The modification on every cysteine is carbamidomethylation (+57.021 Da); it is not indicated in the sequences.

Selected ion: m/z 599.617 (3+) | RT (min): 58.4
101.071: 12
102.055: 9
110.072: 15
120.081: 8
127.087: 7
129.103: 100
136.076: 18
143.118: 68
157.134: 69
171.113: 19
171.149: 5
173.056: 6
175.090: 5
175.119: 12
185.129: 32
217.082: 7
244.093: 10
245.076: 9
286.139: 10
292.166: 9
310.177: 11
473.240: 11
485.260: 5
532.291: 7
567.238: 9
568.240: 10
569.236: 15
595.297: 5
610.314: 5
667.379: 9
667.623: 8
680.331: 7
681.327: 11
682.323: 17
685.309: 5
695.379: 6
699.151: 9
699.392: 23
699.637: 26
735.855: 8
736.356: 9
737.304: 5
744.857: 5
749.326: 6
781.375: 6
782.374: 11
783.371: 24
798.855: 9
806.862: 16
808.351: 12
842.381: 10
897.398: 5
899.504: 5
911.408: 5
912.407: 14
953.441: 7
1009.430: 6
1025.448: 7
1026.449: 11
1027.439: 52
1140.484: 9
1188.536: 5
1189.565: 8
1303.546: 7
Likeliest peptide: LADGASESLHVEDYKY
Est. probability: 0.90
Modified residues: none | Molecular formula: C79H117N19O29 | Calculated monoisotopic mass: 1795.8265 Da | Intensity explained: 24% | Cleavages seen: 5 of 15 | Neutral mass: 1795.829 Da | Stretches of unproven order: D3-L9, H10-D13, K15-Y16
Fragment assignments: 102.055 is imm E; 110.072 is imm H; 136.076 is imm Y; 157.134 is a2; 185.129 is b2; 244.093 is int(ADG); 292.166 is y2-H2O; 310.177 is y2; 473.240 is y3; 806.862 is y14++; 842.381 is y15++; 953.441 is y7

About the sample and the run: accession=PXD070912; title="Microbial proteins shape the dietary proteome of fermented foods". Sample details: material: tempeh; extract: SDS lysate, S-Trap tryptic peptides. Digested with trypsin. Acquisition: HCD on Orbitrap Exploris 480.